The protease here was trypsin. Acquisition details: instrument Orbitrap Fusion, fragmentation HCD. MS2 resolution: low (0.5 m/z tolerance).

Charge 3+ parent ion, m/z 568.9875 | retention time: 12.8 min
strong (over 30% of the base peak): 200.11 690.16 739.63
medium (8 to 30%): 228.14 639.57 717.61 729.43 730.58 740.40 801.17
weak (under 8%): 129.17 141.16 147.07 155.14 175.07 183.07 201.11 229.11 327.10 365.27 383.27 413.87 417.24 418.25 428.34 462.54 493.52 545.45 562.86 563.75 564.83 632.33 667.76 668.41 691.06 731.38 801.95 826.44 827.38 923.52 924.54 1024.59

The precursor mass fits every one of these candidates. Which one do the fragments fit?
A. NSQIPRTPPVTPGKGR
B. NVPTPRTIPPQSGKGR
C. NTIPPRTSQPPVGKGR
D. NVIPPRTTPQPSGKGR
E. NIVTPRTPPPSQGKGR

Best fit: E

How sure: very strong, 99%
Interpreted peaks: a2 = 200.11, b2 = 228.14, b3 = 327.10, y8^2 = 413.87, y4 = 417.24, b4 = 428.34, y9^2 = 462.54, y5 = 545.45, y6 = 632.33, y12^2 = 639.57, y13^2 = 690.16, y7 = 729.43, y14-H2O^2 = 730.58, y14^2 = 739.63, y8 = 826.44, y9 = 923.52, y9+i = 924.54, y10 = 1024.59